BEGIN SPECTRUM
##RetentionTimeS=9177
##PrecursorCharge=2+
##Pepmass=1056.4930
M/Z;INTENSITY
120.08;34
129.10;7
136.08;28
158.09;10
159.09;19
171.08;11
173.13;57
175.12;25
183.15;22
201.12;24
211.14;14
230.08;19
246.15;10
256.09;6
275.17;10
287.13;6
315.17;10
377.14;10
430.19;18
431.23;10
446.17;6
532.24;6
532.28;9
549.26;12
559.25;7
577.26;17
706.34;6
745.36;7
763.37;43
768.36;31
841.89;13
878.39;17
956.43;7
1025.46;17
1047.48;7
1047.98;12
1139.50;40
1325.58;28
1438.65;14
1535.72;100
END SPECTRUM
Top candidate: SINDFPLWNFDGSSTGQAR
Confidence: 99%
Monoisotopic mass: 2110.9708 Da; Mass error: +0.3 ppm; Matched intensity: 88%; Protein: glutamine synthetase (Bm13752, A0A4E9F1V3); Location: 54-72
Fragment ions: {"F immonium": 120.08, "y1-NH3": 158.09, "W immonium": 159.09, "a2": 173.13, "y1": 175.12, "internal PL-CO": 183.15, "b2": 201.12, "internal PL": 211.14, "internal ND": 230.08, "y2": 246.15, "internal TGQ": 287.13, "b3": 315.17, "internal NDF": 377.14, "b4": 430.19, "y4": 431.23, "y5": 532.28, "a5": 549.26, "b5-H2O": 559.25, "b5": 577.26, "y7": 706.34, "y8-H2O": 745.36, "y8": 763.37, "y14 2+": 768.36, "y15 2+": 841.89, "y9": 878.39, "y17 2+": 956.43, "y10": 1025.46, "prec-H2O 2+": 1047.48, "prec-NH3 2+": 1047.98, "y11": 1139.50, "y12": 1325.58, "y14": 1535.72}

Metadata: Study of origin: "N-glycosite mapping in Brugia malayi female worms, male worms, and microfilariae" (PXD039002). The biological source of the sample is Brugia malayi. Experimental condition: material: whole worms; time: adult male; treatment: PNGase F deglycosylation in 18O water; extract: total tryptic peptides (no enrichment). Proteins were digested with trypsin. Mass spectrometer used: Q Exactive.